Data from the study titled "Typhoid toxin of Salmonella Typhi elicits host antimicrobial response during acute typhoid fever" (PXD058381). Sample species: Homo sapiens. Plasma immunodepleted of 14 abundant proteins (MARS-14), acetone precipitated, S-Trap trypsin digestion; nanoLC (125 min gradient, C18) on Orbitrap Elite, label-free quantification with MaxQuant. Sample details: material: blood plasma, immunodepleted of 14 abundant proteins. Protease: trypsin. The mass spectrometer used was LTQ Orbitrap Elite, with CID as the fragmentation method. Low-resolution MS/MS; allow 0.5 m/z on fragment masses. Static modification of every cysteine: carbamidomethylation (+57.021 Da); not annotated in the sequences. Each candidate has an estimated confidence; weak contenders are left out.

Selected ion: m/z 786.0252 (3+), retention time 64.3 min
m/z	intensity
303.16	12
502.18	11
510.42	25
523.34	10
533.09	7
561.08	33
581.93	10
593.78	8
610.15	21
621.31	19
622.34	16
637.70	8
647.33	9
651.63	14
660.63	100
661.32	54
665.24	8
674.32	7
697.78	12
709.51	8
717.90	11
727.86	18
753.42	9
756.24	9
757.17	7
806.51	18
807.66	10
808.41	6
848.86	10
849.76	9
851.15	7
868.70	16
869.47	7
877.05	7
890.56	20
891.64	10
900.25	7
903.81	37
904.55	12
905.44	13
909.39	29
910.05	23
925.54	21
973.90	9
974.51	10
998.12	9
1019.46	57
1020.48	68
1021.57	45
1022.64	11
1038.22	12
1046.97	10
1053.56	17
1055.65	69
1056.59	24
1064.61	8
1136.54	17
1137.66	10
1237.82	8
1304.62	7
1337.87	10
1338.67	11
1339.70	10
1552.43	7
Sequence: (fo)-GRPGPQPWCATTPNFDQDQR
ID confidence: 65%
Observed mass: 2355.054 Da
Annotation:
303.16	12	y2+
502.18	11	unassigned
510.42	25	y8++
523.34	10	unassigned
533.09	7	b9++
561.08	33	y9++
581.93	10	unassigned
593.78	8	unassigned
610.15	21	unassigned
621.31	19	b6+
622.34	16	unassigned
637.70	8	unassigned
647.33	9	unassigned
651.63	14	unassigned
660.63	100	unassigned
661.32	54	y5+
665.24	8	unassigned
674.32	7	unassigned
697.78	12	unassigned
709.51	8	unassigned
717.90	11	b13++ or y12-H2O++
727.86	18	unassigned
753.42	9	unassigned
756.24	9	unassigned
757.17	7	unassigned
806.51	18	unassigned
807.66	10	unassigned
808.41	6	y6+
848.86	10	b15++
849.76	9	unassigned
851.15	7	unassigned
868.70	16	y14++
869.47	7	unassigned
877.05	7	unassigned
890.56	20	unassigned
891.64	10	unassigned
900.25	7	unassigned
903.81	37	unassigned
904.55	12	b8+
905.44	13	y7-NH3+
909.39	29	unassigned
910.05	23	unassigned
925.54	21	unassigned
973.90	9	unassigned
974.51	10	unassigned
998.12	9	unassigned
1019.46	57	y8+
1020.48	68	unassigned
1021.57	45	unassigned
1022.64	11	unassigned
1038.22	12	unassigned
1046.97	10	unassigned
1053.56	17	unassigned
1055.65	69	unassigned
1056.59	24	unassigned
1064.61	8	b9+
1136.54	17	unassigned
1137.66	10	unassigned
1237.82	8	unassigned
1304.62	7	unassigned
1337.87	10	unassigned
1338.67	11	unassigned
1339.70	10	unassigned
1552.43	7	unassigned